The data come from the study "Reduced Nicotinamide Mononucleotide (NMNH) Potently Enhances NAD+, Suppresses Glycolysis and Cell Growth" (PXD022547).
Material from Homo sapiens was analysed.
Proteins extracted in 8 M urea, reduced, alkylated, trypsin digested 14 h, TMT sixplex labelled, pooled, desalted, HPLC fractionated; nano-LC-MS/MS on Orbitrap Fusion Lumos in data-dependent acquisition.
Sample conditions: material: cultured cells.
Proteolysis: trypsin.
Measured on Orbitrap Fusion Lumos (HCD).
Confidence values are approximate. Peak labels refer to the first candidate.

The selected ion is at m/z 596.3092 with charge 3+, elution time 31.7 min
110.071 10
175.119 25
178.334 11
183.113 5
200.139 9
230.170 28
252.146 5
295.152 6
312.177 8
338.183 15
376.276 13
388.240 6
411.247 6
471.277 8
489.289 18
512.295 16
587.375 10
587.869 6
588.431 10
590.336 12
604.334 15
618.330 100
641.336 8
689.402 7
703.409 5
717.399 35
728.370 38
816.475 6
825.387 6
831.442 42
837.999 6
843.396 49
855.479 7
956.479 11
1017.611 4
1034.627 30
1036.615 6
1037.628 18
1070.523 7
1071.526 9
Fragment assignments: 175.119 [y_1]; 312.177 [y_2]; 411.247 [y_3]; 512.295 [y_4]; 641.336 [y_5]; 728.370 [y_6]; 843.396 [y_7]; 956.479 [y_8]; 1070.523 [y_9]; 388.240 [b_2]; 489.289 [b_3]; 618.330 [b_4]; 717.399 [b_5]; 831.442 [b_6]; 295.152 [y_2-NH3]; 825.387 [y_7-H2O]; 471.277 [b_3-H2O]; 590.336 [a_4]; 689.402 [a_5]; 338.183 [internal TVH]; 110.071 [Imm-H]; 230.170 [cleaved tag]; 1071.526 [y_9 iso1]
Assignment: (+229.16)-GTTEVNIDSETVHR
Match confidence: almost certain
Next best: none found
Modifications: a TMT 6/10/11-plex tag on the N-terminus; Chemical formula: C71[13C]4H124N21[15N]O28; Calculated mass: 1785.9060 Da; Mass error: -0.1 ppm; Cleavages seen: 12 of 13; Organism: Homo sapiens; Order taken from the database: G1-T2